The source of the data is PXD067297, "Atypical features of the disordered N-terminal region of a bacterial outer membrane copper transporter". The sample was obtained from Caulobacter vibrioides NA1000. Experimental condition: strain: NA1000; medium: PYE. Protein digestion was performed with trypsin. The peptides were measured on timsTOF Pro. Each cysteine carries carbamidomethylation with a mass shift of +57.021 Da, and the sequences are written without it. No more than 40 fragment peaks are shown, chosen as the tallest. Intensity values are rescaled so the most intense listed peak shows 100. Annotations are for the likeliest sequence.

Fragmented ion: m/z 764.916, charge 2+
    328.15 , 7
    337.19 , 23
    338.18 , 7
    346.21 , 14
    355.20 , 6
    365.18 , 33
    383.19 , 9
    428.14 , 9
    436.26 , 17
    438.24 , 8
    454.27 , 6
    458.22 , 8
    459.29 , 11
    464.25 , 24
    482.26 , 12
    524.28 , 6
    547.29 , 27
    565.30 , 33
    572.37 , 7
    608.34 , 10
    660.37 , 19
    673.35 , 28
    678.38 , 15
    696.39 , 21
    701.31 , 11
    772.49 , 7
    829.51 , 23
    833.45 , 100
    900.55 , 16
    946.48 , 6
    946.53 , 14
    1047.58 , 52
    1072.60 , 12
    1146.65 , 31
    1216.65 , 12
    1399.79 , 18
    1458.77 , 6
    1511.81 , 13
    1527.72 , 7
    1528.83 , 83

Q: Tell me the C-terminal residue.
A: Lysine, K.

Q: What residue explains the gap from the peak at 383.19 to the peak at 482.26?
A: Difference 99.07, in line with valine (V) (residue mass 99.07).

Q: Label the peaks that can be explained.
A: y3 +QYK = 438.24; y5 +GL = 608.34; y7 +PQ = 833.45; y8 +L = 946.53; y9 +T = 1047.58; y10 +V = 1146.65; y13 +PGV = 1399.79; b4 = 383.19; b5 +V = 482.26; b7 +TL = 696.39; b4-H2O = 365.18; b5-H2O = 464.25; b6-H2O = 565.30; b7-H2O = 678.38; a4 = 355.20; a5 = 454.27; prec = 1528.83; internal-PQGLQ = 524.28

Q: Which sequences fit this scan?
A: {"EPGVVTLPQGLQYK": "strong, 90%"}
Likely also present: ALEGSGDAGSLLLGAAK, 2+, precursor 765.41. Ions: y4 = 346.21; b5 = 458.22; y5 = 459.29; b8 = 701.31; y8 = 772.49; y9 = 829.51; y10 = 900.55; y12 = 1072.60; y14 = 1216.65; y16 = 1458.77